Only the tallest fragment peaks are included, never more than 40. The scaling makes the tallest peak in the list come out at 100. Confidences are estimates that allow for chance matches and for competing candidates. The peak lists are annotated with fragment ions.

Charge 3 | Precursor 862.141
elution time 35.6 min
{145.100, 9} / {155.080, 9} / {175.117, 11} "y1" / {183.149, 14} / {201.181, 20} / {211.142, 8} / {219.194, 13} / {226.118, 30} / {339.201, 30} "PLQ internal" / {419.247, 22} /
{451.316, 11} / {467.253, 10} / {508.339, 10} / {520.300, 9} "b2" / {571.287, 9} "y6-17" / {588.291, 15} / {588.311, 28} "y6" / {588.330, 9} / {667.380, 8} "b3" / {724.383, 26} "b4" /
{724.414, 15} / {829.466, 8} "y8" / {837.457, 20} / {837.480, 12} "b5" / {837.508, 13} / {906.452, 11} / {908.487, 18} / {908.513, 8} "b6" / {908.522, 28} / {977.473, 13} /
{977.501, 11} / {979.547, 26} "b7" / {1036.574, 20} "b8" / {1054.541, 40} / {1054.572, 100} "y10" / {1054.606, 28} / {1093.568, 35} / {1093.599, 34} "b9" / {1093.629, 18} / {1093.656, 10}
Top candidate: [iTRAQ8plex]-NTFGLAAGGPLQVPQLQPGTSAR, near certain, 99%
Elemental formula: C107[13C]7H186N33[15N]O34 | Monoisotopic mass: 2583.4076 Da | Stretches of unproven order: N1-T2, P10-V13, P14-Q15, L16-Q17, P18-A22

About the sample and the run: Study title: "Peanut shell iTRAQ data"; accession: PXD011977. The sample comes from Arachis hypogaea. The proteins had been digested by trypsin. The mass spectrometer was TripleTOF 5600.